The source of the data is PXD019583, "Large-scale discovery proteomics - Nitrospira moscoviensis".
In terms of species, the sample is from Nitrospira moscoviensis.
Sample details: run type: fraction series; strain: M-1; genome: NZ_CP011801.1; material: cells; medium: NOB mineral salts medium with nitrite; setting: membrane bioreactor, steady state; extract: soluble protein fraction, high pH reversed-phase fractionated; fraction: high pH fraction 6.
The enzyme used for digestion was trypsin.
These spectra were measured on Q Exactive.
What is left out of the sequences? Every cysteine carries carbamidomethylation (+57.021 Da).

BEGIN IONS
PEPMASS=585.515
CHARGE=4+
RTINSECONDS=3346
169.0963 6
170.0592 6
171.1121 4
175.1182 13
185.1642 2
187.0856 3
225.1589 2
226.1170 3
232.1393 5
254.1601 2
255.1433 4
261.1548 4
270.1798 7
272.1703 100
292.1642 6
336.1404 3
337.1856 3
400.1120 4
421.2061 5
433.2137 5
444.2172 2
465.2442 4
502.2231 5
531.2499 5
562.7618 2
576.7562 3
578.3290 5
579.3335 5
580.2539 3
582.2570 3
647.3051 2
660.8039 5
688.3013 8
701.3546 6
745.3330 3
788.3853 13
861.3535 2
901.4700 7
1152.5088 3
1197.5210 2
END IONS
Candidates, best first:
1) YKEFMSATGHPAPAYWDDPR, highly likely, 90%
Modifications: none
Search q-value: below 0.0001
Protein match: Sulfatase-modifying factor enzyme-like domain-containing protein (NITMOv2_0132, A0A0K2G7I8)
Stretches of unproven order: Y1-K2, F4-H10, P11-A12, P13-Y15
Assignments: 169.10 [int(PA)] | 175.12 [y1] | 254.16 [y2-H2O] | 255.14 [y2-NH3] | 272.17 [y2] | 292.16 [b2] | 336.14 [y5-NH3²⁺] | 337.19 [int(PAPA)] | 421.21 [b3] | 502.22 [y4] | 576.76 [b10²⁺] | 660.80 [b12²⁺] | 688.30 [y5] | 1152.51 [b10]
Further peaks fit a co-eluting peptide: GLVLSGLSPDGR, 2+, precursor 585.83. Ions: 171.11 [b2] | 232.14 [y2] | 270.18 [b3] | 444.22 [y4] | 531.25 [y5] | 701.35 [y7] | 788.39 [y8] | 901.47 [y9]